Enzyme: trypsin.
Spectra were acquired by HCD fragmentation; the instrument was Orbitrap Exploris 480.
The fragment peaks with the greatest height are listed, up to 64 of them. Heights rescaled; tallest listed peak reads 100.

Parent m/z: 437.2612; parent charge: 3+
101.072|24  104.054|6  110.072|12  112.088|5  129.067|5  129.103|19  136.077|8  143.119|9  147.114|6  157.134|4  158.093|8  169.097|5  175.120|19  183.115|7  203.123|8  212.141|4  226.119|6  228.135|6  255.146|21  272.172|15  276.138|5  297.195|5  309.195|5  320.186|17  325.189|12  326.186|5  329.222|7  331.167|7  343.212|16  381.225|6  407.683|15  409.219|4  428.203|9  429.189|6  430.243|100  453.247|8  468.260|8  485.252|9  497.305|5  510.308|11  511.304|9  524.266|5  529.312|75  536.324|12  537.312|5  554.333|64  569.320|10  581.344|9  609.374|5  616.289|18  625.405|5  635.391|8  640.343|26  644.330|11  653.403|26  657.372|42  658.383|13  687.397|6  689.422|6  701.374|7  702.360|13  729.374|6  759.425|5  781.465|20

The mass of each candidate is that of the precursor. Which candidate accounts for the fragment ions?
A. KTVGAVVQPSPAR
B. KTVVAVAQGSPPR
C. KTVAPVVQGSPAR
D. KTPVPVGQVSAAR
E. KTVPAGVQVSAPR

E, that is, KTVPAGVQVSAPR. Matched b and y ions by option: 4 for A, 3 for B, 5 for C, 1 for D and 11 for E.

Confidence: 0.99
Fragment ions: y4 = 430.24, y5 = 529.31, b6 = 554.33, y6 = 657.37, b7 = 653.40, y6-NH3 = 640.34, imm. Q = 101.07, y2-NH3 = 255.15, b8 = 781.47, y1 = 175.12, y6-H2O++ = 320.19, y3 = 343.21, y2 = 272.17, b6-H2O = 536.32, VPAG internal = 325.19, y5-H2O = 511.30, y1-NH3 = 158.09, b7-H2O = 635.39, PAGVQ internal = 453.25, b3 = 329.22, VQ internal = 228.14, PAG internal = 226.12, b6-NH3 = 537.31, imm. R-NH3 = 112.09, b5 = 497.31, a7 = 625.41, y3-NH3 = 326.19, AG internal = 129.07, PA internal = 169.10, b2-H2O = 212.14